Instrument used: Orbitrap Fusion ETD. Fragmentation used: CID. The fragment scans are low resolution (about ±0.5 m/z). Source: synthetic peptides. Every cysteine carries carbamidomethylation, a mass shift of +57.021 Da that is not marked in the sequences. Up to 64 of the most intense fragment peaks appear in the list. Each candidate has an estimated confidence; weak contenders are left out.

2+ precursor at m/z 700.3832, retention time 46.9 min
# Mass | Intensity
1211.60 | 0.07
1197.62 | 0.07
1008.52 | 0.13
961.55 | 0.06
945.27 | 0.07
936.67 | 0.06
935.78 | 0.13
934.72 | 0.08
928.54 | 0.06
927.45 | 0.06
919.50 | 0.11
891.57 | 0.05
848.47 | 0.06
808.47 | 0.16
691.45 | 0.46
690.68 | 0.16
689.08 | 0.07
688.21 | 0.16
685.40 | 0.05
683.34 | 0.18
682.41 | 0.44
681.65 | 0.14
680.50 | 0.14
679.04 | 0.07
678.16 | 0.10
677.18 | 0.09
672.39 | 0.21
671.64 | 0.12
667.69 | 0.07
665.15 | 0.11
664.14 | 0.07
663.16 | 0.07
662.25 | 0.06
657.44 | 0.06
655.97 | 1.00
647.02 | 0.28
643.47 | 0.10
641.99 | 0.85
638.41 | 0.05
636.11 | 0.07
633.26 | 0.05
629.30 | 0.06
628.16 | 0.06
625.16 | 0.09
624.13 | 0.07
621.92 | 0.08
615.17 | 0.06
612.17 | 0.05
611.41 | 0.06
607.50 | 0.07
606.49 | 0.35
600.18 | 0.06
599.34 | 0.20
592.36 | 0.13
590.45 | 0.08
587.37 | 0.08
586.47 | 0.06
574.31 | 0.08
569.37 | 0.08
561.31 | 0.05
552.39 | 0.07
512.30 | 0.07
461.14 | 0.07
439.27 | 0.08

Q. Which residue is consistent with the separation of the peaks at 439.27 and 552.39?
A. A gap of 113.12 fits leucine or isoleucine (L/I), residue mass 113.08.

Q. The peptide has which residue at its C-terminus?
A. Alanine, written A.

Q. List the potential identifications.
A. YDISIQQLHLVA
Match confidence: 0.99

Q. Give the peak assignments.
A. 439.27 y4; 552.39 y5; 561.31 y10^2+; 574.31 b5-H2O; 592.36 b5; 606.49 b10^2+; 655.97 b11^2+; 680.50 y6; 691.45 p-H2O^2+; 808.47 y7; 848.47 b7; 961.55 b8; 1008.52 y9; 1211.60 b10

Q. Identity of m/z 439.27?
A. The peak at m/z 439.27 is y4: the last 4 residues (HLVA), charge 1+.

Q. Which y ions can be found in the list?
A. y4, y5, y6, y7, y9 and y10.

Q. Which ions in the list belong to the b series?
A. b5, b7, b8, b10 and b11.